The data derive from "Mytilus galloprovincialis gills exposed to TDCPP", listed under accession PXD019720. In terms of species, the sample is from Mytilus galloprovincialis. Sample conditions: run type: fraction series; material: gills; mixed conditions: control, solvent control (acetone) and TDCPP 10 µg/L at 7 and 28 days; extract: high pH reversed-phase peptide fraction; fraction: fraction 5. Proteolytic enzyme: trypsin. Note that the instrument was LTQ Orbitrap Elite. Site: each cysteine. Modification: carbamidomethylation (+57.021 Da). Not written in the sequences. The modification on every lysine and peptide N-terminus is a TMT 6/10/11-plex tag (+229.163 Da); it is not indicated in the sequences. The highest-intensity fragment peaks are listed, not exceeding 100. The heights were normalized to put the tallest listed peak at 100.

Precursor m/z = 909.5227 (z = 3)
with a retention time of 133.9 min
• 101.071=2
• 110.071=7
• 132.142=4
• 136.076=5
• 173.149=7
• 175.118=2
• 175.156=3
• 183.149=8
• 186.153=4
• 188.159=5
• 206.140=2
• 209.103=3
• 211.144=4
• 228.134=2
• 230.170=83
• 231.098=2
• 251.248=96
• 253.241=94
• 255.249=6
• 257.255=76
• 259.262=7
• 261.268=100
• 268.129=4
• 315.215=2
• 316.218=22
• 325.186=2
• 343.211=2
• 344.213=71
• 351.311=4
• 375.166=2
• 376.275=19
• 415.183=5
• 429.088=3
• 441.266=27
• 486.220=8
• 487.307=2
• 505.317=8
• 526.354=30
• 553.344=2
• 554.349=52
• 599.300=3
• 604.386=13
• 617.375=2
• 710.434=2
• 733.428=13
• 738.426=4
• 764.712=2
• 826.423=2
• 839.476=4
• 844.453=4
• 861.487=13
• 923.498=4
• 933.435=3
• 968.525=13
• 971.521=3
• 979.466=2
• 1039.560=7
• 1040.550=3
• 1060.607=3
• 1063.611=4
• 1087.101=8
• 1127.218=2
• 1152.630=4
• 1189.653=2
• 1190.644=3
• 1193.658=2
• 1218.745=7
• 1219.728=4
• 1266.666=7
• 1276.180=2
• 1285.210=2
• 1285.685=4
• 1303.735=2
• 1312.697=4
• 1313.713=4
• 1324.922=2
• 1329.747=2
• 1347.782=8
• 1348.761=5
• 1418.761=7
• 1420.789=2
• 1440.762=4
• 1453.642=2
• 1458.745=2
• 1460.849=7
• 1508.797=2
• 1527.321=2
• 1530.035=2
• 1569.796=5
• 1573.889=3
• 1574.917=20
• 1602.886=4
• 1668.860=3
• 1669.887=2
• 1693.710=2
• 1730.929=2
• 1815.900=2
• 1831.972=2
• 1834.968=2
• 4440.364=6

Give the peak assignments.
376.275  y1 +K
505.317  y2 +E
604.386  y3 +V
733.428  y4 +E
861.487  y5 +Q
1218.745  y6 +K
1347.782  y7 +E
1574.917  y9 +NL
1087.101  y15^2+
344.213  b1 +N
441.266  b2 +P
554.349  b3 +L
738.426  b5 +PS
839.476  b6 +T
968.525  b7 +E
1039.560  b8 +A
1152.630  b9 +I
1508.797  b12 +NLE
487.307  y2-18
844.453  y5-17
316.218  a1
526.354  a3
710.434  a5
415.183  PSTE internal
486.220  QEVE internal
599.300  PSTEAI internal
101.071  immonium Q
230.170  tag ion

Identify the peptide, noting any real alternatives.
NPLPSTEAINLEKQEVEK
Match probability: 99%

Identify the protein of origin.
Thymosin beta (MGAL_10B004180, A0A8B6DFA7), residues 149 to 166 (shared; other genes: 1).

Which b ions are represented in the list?
b1, b2, b3, b5, b6, b7, b8, b9 and b12.

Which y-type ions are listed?
y1, y2, y3, y4, y5, y6, y7, y9 and y15.